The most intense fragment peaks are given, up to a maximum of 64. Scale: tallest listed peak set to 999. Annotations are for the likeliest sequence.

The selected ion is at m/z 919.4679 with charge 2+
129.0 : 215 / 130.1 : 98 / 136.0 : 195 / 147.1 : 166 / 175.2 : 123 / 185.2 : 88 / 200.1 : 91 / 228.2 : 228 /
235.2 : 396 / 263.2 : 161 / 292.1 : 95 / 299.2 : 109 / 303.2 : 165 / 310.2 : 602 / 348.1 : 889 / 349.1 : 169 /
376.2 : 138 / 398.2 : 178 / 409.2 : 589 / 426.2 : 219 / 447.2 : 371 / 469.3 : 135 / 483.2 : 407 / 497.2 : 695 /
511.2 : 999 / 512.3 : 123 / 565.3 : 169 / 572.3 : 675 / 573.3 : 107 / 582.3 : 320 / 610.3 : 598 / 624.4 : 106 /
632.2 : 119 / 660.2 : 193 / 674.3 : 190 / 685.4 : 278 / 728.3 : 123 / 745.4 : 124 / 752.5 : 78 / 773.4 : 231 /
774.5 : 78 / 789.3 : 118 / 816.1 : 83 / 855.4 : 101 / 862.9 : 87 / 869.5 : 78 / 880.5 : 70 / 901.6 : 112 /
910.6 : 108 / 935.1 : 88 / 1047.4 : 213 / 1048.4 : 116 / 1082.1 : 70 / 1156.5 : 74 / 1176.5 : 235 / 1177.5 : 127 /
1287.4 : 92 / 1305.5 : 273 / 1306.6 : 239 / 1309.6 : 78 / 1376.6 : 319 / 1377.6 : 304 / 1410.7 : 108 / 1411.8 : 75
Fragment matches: 511.2 y(4), 228.2 b(2), 129.0 y(1)-H2O, 147.1 y(1), 299.2 b(3), 910.6 parent-H2O++, 1410.7 y(12), 624.4 y(5), 200.1 a(2), 862.9 y(15)++, 752.5 y(6), 1411.8 y(12) isotope
Top hit: INAETGEEELQLHLNK 90%
Modifications: none | Molecular formula: C78H128N22O29 | Precursor error: -0.3 ppm | Bonds covered: 8 of 15 | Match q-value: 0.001 | Measured neutral mass: 1836.921 Da | Order not shown by the fragments: T5-L10, H13-N15

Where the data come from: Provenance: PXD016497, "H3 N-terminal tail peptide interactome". Species: Xenopus laevis. Experimental condition: material: egg extract; extract: biotinylated H3.3 N-terminal tail peptide pull-down, streptavidin beads. Protease for the digest: trypsin. Instrument = Orbitrap Fusion; fragmentation = HCD. The fragment scans are low resolution (about ±0.5 m/z).